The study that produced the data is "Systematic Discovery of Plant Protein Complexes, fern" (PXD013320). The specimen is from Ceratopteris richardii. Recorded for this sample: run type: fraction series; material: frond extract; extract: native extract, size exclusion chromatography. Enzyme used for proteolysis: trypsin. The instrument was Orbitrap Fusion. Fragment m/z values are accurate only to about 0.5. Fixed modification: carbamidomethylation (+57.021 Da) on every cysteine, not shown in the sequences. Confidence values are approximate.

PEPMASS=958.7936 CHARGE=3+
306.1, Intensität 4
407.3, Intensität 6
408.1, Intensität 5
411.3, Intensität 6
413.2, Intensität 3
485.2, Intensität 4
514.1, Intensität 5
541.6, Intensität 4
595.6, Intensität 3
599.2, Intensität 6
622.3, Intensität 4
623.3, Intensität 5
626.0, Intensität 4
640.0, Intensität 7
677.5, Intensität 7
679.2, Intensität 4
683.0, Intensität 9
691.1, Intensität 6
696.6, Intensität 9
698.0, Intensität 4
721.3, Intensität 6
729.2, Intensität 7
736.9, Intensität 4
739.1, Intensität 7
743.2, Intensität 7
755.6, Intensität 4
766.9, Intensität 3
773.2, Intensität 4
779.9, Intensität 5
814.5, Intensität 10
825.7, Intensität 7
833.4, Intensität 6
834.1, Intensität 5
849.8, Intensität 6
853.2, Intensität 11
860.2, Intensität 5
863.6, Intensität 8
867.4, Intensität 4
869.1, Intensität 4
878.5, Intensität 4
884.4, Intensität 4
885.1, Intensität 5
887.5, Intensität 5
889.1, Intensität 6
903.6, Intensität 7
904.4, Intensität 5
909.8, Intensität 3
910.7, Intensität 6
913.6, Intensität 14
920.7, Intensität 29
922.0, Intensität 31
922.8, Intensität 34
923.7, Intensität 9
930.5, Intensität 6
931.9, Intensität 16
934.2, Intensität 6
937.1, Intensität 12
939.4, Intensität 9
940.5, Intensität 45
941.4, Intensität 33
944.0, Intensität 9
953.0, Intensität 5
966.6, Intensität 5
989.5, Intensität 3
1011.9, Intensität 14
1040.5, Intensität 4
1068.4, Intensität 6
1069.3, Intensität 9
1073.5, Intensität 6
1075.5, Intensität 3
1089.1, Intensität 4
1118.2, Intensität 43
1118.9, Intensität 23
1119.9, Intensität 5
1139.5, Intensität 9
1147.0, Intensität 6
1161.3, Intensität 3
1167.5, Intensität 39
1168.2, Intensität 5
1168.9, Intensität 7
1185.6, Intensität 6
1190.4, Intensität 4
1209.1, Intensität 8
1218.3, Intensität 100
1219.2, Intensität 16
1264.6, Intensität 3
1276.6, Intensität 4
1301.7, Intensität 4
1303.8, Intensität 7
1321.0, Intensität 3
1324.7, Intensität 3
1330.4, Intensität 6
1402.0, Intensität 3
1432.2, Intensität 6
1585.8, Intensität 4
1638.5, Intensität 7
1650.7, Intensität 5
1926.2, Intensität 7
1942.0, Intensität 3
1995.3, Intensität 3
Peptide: DPQVTVVNLDEGNEYQTEKPDQEVK
Assignment confidence: 90%
PTMs: none
Precursor mass error: +0.8 ppm
Cleavages seen: 8 of 24
Protein: Uncharacterized protein (KP509_07G019100, A0A8T2UCG8)
Position in protein: 2301-2325
Organism: Ceratopteris richardii
Measured neutral mass: 2873.359 Da
Interpreted peaks:
1073.5,y9
1011.9,y17++
1068.4,y18++
1118.2,y19++
1167.5,y20++
1218.3,y21++
920.7,y24+++
853.2,b8
966.6,b9
485.2,y4-H2O
622.3,b6-H2O
623.3,b6-NH3